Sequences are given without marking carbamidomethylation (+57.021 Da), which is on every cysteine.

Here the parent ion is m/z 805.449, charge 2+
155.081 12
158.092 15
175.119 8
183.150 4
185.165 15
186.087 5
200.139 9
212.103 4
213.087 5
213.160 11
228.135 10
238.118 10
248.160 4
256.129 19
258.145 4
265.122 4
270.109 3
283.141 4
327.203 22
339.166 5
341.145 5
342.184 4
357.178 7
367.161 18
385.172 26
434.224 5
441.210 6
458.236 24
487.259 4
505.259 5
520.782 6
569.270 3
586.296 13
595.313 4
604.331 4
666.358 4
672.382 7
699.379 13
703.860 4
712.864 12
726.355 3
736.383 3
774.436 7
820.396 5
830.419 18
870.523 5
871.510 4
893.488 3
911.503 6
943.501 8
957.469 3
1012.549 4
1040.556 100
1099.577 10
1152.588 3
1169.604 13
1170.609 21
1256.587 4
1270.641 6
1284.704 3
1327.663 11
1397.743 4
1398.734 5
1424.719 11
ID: VINIASTHGLVASAEK
Match confidence: 0.99
PTMs: none | Formula: C70H120N20O23 | Calculated monoisotopic mass: 1608.8835 Da | Backbone bonds with an ion: 11 of 15 | Protein: D-beta-hydroxybutyrate dehydrogenase (bdhA, Q1LP84) | Species: Cupriavidus metallidurans | Neutral mass: 1608.883 Da
Matched peaks: y4 = 434.224, y5 = 505.259, y6 = 604.331, y8 = 774.436, y9 = 911.503, y10 = 1012.549, y11 = 1099.577, y12 = 1170.609, y14 = 1397.743, y14^2+ = 699.379, b2 = 213.160, b3 = 327.203, b9 = 893.488, y2-H2O = 258.145, y5-H2O = 487.259, y12-H2O = 1152.588, a2 = 185.165, y14 isotope = 1398.734
Probably co-isolated: NAPGTEPIMIQPGER (2+, m/z 805.40): y1 = 175.119, b2 = 186.087, b3 = 283.141, b5 = 441.210, y4 = 458.236, y5 = 586.296, y7 = 830.419, y8 = 943.501, y9 = 1040.556, y10 = 1169.604, y11 = 1270.641, y12 = 1327.663, y13 = 1424.719

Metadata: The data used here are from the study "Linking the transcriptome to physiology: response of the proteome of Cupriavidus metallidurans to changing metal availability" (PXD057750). Sample: Cupriavidus metallidurans CH34. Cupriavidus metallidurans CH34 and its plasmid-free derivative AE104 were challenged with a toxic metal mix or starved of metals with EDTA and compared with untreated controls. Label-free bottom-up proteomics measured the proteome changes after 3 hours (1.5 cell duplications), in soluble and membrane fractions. Sample details: medium: Tris-buffered mineral salt medium with sodium gluconate. The protease used was trypsin. For these measurements the instrument was Orbitrap Exploris 480 and fragmentation was done by HCD.